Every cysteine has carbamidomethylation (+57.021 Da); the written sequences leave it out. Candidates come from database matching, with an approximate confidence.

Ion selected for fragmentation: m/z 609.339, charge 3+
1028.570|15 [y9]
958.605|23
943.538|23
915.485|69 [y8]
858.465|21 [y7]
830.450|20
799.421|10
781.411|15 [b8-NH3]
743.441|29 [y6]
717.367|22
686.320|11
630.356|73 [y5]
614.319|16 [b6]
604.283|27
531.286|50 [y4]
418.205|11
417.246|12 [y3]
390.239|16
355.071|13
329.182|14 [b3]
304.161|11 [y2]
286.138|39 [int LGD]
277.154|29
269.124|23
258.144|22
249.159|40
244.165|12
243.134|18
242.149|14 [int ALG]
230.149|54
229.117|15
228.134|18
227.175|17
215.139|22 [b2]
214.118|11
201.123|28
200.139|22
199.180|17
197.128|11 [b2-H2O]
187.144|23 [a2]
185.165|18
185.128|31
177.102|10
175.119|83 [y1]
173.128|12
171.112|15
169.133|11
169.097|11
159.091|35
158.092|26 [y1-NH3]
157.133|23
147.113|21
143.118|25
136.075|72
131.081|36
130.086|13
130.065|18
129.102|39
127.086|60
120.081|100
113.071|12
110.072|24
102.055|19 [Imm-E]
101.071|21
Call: LTNLGDLALGDIVNIER
Estimated confidence: confident, 99%
Elemental formula: C79H136N22O27
Order taken from the database: L1-T2, L4-D6, L7-A8

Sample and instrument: Peptides were produced with trypsin as the protease. MS instrument: Q Exactive HF | fragmentation: HCD.